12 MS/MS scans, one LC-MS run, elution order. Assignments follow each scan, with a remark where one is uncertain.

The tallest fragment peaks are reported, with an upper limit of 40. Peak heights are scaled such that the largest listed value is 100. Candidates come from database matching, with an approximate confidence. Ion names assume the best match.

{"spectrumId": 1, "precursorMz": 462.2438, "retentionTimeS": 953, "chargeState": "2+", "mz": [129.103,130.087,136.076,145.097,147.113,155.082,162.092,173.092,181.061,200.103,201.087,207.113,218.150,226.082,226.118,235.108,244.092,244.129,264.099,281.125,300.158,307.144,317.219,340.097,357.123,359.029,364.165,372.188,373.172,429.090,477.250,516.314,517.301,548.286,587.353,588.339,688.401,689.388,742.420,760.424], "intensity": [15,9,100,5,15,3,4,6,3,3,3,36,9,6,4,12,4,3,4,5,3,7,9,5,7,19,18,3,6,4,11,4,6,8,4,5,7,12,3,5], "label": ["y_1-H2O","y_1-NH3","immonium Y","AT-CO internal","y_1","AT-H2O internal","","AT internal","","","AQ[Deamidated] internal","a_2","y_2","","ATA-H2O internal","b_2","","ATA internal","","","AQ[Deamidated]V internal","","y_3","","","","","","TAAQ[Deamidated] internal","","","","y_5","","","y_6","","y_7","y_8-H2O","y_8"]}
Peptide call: YATAAQ[Deamidated]VAK (prob. 95%)
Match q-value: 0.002

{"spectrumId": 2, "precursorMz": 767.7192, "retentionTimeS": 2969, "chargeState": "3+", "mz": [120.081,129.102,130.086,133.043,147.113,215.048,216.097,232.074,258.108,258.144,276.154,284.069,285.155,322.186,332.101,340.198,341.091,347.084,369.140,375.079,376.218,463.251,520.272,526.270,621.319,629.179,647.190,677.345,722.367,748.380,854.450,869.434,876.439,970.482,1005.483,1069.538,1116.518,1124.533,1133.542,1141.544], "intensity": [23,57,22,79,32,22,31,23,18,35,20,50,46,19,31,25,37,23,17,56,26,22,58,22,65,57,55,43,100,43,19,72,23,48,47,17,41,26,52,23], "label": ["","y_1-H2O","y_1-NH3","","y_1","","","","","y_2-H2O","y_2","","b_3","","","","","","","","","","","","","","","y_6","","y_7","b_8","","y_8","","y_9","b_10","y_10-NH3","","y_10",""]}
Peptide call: LGNMKPVNNTVQQ[Deamidated]QASNTVEK (prob. 95%)
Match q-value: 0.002

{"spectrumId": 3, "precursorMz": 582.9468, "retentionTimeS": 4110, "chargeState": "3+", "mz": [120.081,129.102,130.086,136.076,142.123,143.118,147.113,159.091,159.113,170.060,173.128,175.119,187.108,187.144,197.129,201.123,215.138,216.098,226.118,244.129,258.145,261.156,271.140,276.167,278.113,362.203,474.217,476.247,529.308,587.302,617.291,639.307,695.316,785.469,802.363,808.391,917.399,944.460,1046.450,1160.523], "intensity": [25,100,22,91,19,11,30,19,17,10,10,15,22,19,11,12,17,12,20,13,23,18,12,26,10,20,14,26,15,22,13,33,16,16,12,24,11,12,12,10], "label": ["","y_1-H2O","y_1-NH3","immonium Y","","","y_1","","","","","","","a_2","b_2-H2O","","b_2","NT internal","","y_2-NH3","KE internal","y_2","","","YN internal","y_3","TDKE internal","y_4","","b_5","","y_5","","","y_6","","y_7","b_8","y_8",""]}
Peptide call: ITDKEIEDYYNTNK with an M+1 precursor (prob. 99%)
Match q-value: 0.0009

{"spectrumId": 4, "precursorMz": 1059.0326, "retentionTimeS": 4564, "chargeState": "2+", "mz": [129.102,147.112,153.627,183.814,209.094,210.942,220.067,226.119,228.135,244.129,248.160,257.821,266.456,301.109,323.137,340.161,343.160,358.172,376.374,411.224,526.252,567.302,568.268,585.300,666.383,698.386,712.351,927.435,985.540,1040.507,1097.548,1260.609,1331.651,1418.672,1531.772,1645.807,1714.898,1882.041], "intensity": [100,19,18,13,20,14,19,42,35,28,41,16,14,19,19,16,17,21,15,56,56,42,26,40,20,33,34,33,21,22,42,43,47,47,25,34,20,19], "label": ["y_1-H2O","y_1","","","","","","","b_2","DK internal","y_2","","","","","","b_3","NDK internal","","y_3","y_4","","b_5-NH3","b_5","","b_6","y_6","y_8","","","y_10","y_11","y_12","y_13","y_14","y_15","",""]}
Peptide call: INDKNLSAYGLNTSVDYTK with an M+1 precursor (prob. 99%)
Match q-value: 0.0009

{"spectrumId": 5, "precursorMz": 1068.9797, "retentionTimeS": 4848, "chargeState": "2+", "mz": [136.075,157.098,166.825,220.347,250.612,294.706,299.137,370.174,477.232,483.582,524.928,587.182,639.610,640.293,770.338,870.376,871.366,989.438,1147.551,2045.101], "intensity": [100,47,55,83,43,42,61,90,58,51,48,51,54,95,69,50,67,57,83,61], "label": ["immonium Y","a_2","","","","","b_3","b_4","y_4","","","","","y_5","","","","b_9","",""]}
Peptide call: SPNANENVYYLTEYSNEK with an M+2 precursor (prob. 75%); alternatively SPNANEN[Deamidated]VYYLTEYSNEK with an M+1 precursor (prob. 5%)
Either deamidation, or the instrument picked a heavier isotope.

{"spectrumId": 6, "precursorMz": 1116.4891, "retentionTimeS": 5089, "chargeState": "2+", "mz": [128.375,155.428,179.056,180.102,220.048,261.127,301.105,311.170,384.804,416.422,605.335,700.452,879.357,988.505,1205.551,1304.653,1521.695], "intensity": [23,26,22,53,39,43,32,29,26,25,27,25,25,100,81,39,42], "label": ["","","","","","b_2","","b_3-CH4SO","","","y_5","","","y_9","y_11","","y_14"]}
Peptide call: LM[Oxidation]NFGMGC[Carbamidomethyl]VGC[Carbamidomethyl]PSAQSETLR with an M+1 precursor (prob. 85%)
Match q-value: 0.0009

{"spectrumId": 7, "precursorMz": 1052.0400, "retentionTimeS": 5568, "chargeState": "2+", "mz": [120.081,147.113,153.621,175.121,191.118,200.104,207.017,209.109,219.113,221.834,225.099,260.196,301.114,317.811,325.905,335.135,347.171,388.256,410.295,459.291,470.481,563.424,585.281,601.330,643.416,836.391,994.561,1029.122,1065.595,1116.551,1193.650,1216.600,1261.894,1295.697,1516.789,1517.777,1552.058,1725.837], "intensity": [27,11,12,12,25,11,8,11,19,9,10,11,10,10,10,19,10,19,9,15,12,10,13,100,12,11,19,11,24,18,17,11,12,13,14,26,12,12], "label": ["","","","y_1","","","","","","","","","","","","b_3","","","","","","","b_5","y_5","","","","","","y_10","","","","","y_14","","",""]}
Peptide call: GYNIHSLTVGITEDPEISR with an M+2 precursor (prob. 85%)
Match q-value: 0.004

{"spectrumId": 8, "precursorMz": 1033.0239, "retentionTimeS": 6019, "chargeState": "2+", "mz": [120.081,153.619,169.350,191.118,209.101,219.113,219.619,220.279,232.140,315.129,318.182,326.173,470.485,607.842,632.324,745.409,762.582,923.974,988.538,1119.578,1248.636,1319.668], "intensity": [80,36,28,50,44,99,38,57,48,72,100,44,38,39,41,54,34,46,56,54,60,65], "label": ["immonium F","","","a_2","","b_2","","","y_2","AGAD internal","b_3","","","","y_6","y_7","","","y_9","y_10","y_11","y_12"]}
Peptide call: AFVAGADIAEMKDLTAVEGR with an M+1 precursor (prob. 90%)
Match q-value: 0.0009

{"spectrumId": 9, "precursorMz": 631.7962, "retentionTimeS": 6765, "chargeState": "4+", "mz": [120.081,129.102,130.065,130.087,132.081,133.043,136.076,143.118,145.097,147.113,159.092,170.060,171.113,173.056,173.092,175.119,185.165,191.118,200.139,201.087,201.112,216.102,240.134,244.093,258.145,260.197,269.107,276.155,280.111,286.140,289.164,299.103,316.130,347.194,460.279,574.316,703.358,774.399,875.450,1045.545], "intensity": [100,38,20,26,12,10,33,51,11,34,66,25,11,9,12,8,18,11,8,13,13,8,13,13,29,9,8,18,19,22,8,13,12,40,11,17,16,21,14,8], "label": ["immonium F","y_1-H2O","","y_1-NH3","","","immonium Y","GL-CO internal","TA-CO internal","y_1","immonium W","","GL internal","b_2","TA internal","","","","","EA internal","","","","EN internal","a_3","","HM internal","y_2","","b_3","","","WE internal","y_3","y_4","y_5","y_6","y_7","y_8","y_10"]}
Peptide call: DGLWEAFNNYHMGITAENIAEK with an M+1 precursor (prob. 95%)
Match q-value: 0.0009

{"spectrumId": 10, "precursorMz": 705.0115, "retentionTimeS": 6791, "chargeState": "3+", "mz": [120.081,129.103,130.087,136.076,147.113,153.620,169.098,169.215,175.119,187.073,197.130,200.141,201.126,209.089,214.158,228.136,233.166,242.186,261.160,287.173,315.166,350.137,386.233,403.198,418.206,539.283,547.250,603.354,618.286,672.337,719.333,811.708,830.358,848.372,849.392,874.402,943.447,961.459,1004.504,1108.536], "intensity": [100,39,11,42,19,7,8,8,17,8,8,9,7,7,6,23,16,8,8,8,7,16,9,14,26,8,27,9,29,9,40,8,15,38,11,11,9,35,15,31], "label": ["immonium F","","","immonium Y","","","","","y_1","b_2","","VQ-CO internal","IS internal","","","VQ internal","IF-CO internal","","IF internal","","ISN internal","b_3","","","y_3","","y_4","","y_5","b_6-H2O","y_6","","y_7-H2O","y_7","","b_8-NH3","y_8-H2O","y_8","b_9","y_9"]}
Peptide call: EGYVQISNIFLETAENER with an M+1 precursor (prob. 98%)
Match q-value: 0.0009

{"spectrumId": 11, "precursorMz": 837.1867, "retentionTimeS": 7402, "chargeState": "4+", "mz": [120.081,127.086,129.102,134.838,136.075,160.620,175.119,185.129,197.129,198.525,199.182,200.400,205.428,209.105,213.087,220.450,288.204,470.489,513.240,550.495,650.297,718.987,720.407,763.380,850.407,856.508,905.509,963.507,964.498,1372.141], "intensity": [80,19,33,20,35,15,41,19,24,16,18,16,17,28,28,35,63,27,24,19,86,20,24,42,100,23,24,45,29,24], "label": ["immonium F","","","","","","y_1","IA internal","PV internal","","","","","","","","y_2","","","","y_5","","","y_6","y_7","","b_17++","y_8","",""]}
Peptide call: KLENLEKPVIAAIN[Deamidated]GFALGGGC[Carbamidomethyl]ELSLSC[Carbamidomethyl]DIR (prob. 50%); alternatively KLEN[Deamidated]LEKPVIAAINGFALGGGC[Carbamidomethyl]ELSLSC[Carbamidomethyl]DIR (prob. 10%)

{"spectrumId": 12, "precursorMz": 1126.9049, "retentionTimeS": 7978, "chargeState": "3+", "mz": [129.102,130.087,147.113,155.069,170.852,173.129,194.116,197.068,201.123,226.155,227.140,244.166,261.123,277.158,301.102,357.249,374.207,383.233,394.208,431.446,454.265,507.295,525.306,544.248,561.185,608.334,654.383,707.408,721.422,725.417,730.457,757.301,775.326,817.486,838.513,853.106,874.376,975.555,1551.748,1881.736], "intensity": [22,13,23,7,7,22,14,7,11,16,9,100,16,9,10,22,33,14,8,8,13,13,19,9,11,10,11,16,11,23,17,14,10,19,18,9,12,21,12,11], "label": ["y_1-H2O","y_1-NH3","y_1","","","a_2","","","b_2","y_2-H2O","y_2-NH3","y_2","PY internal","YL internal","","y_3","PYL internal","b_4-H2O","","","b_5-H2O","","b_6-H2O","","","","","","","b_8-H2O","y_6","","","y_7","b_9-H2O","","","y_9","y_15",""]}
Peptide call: TVSLAASLISNGDADTIVVGGSEN[Deamidated]MSASPYLIPK (prob. 40%); alternatively TVSLAASLISN[Deamidated]GDADTIVVGGSENMSASPYLIPK (prob. 15%)

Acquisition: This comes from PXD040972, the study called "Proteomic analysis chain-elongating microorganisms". A chain-elongating enrichment culture dominated by Clostridium kluyveri was grown in batch bioreactors with ethanol as the only substrate (or with added acetate or butyrate) to test whether the catabolic stoichiometry shifts, for example to direct ethanol-to-hexanoate conversion. Whole-cell shotgun proteomics compared biomass from the inoculum with samples taken at the start of later metabolic phases of the ethanol-only batch, each injected in technical replicate. Recorded for this sample: organism: Clostridium kluyveri-dominated enrichment culture; material: cell pellet; medium: mineral medium. The proteins had been digested by trypsin. Note that the data were acquired on Q Exactive with HCD fragmentation.